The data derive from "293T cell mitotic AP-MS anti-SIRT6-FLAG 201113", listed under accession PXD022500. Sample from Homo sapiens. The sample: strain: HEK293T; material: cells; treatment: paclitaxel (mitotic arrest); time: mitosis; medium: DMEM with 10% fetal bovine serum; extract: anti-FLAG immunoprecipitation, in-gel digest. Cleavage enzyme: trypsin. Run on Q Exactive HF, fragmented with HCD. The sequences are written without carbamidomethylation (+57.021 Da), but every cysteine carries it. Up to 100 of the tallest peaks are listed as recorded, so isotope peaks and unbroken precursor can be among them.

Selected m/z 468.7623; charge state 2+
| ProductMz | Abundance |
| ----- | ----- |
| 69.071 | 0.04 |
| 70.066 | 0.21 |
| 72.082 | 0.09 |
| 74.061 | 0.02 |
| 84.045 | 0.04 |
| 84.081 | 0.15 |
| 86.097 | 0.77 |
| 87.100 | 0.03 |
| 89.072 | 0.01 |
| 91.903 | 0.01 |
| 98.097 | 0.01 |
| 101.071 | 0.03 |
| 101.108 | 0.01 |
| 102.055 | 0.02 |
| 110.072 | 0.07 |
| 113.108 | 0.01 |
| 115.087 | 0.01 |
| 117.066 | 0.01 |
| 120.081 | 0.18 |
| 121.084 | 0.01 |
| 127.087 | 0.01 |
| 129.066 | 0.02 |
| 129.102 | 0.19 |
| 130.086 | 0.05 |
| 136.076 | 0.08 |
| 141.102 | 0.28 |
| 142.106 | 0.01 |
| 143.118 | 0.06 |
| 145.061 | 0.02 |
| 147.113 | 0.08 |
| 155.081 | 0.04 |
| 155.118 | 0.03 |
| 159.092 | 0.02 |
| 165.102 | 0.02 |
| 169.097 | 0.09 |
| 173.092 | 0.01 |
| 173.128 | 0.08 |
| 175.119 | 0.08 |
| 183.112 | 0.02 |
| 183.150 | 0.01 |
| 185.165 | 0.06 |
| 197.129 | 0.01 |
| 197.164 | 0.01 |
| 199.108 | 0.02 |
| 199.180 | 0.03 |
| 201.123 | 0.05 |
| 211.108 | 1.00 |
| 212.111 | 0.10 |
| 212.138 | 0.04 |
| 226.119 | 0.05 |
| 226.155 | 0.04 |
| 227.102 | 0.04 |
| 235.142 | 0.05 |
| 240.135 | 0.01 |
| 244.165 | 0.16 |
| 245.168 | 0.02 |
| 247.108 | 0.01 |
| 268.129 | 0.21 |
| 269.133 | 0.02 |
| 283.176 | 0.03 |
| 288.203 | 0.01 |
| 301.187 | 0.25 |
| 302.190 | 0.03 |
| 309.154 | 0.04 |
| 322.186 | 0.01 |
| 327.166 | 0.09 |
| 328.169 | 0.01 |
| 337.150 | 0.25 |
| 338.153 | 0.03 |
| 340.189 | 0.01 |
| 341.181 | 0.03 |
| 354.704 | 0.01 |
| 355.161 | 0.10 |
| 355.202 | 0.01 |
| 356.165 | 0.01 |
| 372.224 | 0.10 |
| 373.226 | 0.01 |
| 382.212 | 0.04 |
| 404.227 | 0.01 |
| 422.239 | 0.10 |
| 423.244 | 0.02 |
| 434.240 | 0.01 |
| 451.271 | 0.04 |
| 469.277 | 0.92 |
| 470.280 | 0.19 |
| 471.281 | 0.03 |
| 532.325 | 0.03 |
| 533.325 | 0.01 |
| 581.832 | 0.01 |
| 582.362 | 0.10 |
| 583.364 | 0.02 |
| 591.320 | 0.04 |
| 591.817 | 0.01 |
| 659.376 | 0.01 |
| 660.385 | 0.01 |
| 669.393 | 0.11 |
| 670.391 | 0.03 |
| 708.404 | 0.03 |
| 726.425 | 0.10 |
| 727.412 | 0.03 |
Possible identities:
- IN[-17.0265]GSIPAGPK, 75%
Observed mass: 935.510 Da
Ion assignments:
y1: 147.113
y2: 244.165
y3: 301.187
y4: 372.224
y5^2: 235.142
y6: 582.362
y7: 669.393
b2: 211.108
b3: 268.129
b4: 355.161
y1-18: 129.102
y1-17: 130.086
y2-18: 226.155
y3-18: 283.176
y8-18: 708.404
y8-18^2: 354.704
b4-18: 337.150
a2: 183.112
a3: 240.135
a4: 327.166
int AG-28: 101.071
int GS-28: 117.066
int GP-28: 127.087
int AG: 129.066
int PA-28: 141.102
int GS: 145.061
int GP: 155.081
int PA: 169.097
int SI-28: 173.128
int SI: 201.123
int PAG: 226.119
imm P: 70.066
imm K-17: 84.081
imm L/I: 86.097
imm K: 101.108
imm L/I iso1: 87.100
int PA-28 iso1: 142.106
b2 iso1: 212.111
y2 iso1: 245.168
b3 iso1: 269.133
y3 iso1: 302.190
a4 iso1: 328.169
b4-18 iso1: 338.153
b4 iso1: 356.165
y4 iso1: 373.226
y6 iso1: 583.364
y7 iso1: 670.391